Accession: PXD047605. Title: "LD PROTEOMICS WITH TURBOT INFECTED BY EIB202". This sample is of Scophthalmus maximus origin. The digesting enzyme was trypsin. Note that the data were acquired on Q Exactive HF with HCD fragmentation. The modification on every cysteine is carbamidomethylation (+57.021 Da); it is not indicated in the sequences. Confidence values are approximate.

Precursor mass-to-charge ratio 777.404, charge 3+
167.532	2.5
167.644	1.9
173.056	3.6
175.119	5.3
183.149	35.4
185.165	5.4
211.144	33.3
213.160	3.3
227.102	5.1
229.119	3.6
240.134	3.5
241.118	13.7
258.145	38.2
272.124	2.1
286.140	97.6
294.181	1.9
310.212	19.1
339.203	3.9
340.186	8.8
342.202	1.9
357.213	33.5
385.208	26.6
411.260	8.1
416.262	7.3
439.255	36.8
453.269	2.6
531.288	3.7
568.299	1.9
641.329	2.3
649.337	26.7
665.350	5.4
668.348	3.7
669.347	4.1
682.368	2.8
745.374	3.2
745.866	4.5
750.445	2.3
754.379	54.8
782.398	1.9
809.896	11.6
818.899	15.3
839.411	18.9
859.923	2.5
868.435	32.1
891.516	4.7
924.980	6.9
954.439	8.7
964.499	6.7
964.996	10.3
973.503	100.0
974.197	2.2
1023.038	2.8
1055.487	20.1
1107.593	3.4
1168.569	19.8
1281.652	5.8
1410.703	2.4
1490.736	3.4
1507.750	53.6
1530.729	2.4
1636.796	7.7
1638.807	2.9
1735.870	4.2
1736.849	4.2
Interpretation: N[+0.9840]GLVPIVEPEILTDGNHDLQR
Confidence: 95%
Formula: C101H164N28O35 | Theoretical neutral mass: 2329.1914 Da | Matched intensity: 90% | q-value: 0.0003 | Order taken from the database: N1-G2, L19-Q20
Identified fragments: 173.056 -> b2 | 175.119 -> y1 | 183.149 -> internal-PI-CO | 185.165 -> internal-LV-CO | 211.144 -> internal-PI | 213.160 -> internal-LV | 227.102 -> internal-EP | 229.119 -> internal-VE | 258.145 -> a3 | 286.140 -> b3 | 310.212 -> internal-LVP | 340.186 -> internal-PEI | 342.202 -> internal-IVE | 357.213 -> a4 | 385.208 -> b4 | 416.262 -> y3 | 439.255 -> internal-PIVE | 453.269 -> internal-PEIL | 531.288 -> y4 | 641.329 -> y11++ | 665.350 -> internal-PIVEPE | 668.348 -> y5 | 669.347 -> internal-PEILTD | 745.374 -> y13-H2O++ | 745.866 -> y13-NH3++ | 754.379 -> y13++ | 782.398 -> y6 | 809.896 -> y14-H2O++ | 818.899 -> y14++ | 839.411 -> y7 | 859.923 -> y15-NH3++ | 868.435 -> y15++ | 924.980 -> y16++ | 954.439 -> y8 | 964.499 -> y17-H2O++ | 964.996 -> y17-NH3++ | 973.503 -> y17++ | 1023.038 -> y18++ | 1055.487 -> y9 | 1168.569 -> y10 | 1281.652 -> y11 | 1410.703 -> y12 | 1490.736 -> y13-NH3 | 1507.750 -> y13 | 1636.796 -> y14 | 1735.870 -> y15